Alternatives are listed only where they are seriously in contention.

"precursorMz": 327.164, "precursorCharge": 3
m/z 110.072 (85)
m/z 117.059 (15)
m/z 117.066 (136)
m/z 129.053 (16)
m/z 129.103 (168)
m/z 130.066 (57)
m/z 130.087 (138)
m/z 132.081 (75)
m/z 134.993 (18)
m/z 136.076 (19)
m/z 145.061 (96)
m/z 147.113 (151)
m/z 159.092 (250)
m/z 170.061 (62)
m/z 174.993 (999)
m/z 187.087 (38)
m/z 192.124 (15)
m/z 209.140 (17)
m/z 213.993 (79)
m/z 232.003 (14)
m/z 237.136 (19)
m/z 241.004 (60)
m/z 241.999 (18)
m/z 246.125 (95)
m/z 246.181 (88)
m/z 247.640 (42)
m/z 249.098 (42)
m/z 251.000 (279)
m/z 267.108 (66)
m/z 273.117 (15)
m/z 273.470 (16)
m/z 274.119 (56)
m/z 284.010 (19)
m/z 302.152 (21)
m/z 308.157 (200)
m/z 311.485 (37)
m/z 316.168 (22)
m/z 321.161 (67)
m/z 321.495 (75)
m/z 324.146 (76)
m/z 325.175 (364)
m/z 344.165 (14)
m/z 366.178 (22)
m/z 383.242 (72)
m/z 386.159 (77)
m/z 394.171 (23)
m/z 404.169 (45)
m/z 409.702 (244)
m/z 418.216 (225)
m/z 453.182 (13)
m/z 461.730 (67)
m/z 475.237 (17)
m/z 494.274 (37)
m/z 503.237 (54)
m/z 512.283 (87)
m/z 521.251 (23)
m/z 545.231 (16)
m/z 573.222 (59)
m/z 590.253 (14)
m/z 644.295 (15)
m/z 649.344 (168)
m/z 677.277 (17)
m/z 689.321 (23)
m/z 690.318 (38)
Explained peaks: y1 +K at 147.113, y2 +V at 246.181, y3 +H at 383.242, y3^2 at 192.124, y4 +E at 512.283, y5 +H at 649.344, y5^2 at 325.175, y6^2 +W at 418.216, y7^2 +S at 461.730, y7^3 at 308.157, b2 +GS at 145.061, y1-18 at 129.103, y1-17 at 130.087, y4-18 at 494.274, y4-18^2 at 247.640, y5-18^2 at 316.168, y6-17^2 at 409.702, a2 at 117.066, p-18^3 at 321.161, internal HV-28 at 209.140, internal HV at 237.136, internal SW-28 at 246.125, internal HE-18 at 249.098, internal HE at 267.108, internal SW at 274.119, internal WH at 324.146, internal EHV at 366.178, internal HEH-18 at 386.159, internal HEH at 404.169, internal HEHV at 503.237, internal WHEH at 590.253, immonium H at 110.072, immonium W at 159.092, p-18^3 iso1 at 321.495
Interpretation: GSWHEHVK
Assignment confidence: high
Could also be: none close
Molecular formula: C44H62N14O12
Calculated mass: 978.4672 Da
Explained intensity: 62%
Cleavages seen: 7 of 7
Protein's organism: Homo sapiens
Observed mass: 978.470 Da
Residues whose order the peaks leave open: none

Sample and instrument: In terms of species, the sample is from Homo sapiens. Method used for fragmentation: HCD.